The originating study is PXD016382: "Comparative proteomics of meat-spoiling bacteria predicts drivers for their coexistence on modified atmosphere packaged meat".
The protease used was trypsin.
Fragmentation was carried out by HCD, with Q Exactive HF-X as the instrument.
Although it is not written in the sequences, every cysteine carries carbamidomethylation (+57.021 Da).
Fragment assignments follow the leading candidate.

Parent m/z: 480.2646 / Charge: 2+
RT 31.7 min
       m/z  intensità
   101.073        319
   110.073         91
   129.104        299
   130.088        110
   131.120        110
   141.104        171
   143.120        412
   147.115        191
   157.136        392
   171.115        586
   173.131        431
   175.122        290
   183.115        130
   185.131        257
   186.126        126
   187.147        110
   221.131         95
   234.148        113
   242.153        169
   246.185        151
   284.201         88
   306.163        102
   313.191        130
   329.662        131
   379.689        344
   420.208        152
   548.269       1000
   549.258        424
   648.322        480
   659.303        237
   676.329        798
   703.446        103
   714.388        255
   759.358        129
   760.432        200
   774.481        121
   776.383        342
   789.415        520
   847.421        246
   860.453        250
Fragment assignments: 101.073 imm Q; 143.120 a2; 157.136 internal-AL-CO; 171.115 b2; 175.122 y1; 185.131 internal-AL; 242.153 internal-LQ; 284.201 b3; 306.163 y2; 313.191 internal-ALQ; 548.269 y5; 659.303 y6-NH3; 676.329 y6; 789.415 y7; 860.453 y8
Rank 1: VALQGNAMR (near certain)
Modified residues: none
Formula: C39H70N14O12S
Theoretical neutral mass: 958.5018 Da
Precursor mass error: +13.3 ppm
Intensity explained: 52%
Backbone bonds with an ion: 6 of 8
Neutral mass: 958.515 Da
Order taken from the database: G5-A7